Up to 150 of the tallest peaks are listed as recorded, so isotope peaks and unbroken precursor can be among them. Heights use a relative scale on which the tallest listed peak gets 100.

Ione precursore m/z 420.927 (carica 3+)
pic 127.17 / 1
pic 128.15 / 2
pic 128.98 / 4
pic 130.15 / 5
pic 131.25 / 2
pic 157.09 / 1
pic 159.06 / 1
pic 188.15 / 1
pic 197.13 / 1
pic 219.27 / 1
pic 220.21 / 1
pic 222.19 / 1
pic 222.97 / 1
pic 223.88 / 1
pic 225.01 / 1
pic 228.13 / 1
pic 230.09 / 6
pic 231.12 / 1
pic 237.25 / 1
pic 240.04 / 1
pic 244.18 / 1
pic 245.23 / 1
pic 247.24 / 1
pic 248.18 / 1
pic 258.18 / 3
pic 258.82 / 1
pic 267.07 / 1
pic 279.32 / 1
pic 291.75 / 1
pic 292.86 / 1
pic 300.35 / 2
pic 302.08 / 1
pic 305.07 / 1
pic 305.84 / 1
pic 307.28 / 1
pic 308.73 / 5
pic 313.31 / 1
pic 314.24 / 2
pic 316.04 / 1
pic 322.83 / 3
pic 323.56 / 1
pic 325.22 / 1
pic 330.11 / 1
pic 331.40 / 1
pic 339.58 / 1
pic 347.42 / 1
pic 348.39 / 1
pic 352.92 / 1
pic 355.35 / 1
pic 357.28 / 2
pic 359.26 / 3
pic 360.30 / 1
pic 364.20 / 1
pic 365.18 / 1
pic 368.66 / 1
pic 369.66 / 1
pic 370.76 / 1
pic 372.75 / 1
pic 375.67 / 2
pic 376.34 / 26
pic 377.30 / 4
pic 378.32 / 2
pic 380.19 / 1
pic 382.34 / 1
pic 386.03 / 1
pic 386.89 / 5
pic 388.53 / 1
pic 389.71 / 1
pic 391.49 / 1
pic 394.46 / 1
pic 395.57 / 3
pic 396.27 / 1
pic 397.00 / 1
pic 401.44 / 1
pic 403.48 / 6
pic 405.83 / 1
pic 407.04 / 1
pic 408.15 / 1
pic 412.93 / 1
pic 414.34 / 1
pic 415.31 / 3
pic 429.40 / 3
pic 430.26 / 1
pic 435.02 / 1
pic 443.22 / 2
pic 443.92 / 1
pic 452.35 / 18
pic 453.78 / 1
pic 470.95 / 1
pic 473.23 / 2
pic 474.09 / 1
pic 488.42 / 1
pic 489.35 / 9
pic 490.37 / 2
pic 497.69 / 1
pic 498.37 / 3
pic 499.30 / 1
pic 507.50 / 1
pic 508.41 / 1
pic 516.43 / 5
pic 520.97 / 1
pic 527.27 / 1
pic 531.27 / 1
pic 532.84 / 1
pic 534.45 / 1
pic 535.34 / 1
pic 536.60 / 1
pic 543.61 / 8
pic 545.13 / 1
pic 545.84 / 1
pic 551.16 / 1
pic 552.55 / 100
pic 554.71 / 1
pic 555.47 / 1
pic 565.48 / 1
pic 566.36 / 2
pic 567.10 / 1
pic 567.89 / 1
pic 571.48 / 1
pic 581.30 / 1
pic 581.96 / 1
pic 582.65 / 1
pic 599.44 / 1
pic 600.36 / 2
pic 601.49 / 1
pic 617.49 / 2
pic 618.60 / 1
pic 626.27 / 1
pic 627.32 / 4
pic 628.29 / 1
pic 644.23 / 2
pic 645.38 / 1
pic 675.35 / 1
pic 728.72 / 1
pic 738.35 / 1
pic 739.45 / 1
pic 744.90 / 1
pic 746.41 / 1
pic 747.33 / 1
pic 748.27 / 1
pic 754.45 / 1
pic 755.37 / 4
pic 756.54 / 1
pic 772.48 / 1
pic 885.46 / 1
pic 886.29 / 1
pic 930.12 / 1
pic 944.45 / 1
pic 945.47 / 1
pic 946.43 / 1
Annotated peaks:
376.34,y1
489.35,y2
308.73,b4^2
386.89,b5^2
443.22,b6^2
359.26,y1-NH3
755.37,b5-NH3
360.30,y1-NH3 13C
377.30,y1 13C
490.37,y2 13C
756.54,b5-NH3 13C
ID: (tmt)-SDSPRLK(tmt)
Probability: 0.98
Mods: a TMT 6/10/11-plex tag on the N-terminus and a TMT 6/10/11-plex tag on K7
Elemental formula: C49[13C]8H99N13[15N]2O16
Calculated mass: 1259.7603 Da
Matched intensity: 20%
Measured neutral mass: 1259.759 Da

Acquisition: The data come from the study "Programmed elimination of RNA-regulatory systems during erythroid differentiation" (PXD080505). Organisms in this study: Homo sapiens and Mus musculus. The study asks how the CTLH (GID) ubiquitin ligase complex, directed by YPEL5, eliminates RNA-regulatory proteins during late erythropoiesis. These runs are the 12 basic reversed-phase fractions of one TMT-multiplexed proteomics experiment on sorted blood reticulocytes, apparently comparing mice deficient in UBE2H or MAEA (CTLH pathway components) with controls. Sorted reticulocytes lysed in urea, reduced/alkylated, chloroform-methanol precipitated, Trypsin/LysC digested, TMT labeled, pooled, basic pH reversed-phase fractionated (12 fractions), nanoLC on Accucore C18, Orbitrap Lumos/Ascend with FAIMS in SPS-MS3 mode. Sample details: material: sorted blood reticulocytes; method: TMT multiplexed, SPS-MS3 with FAIMS; fraction: BPRP fraction 09. The sample was digested using trypsin. Fragmentation method: CID. Fragment masses are of low resolution, good to about 0.5 m/z.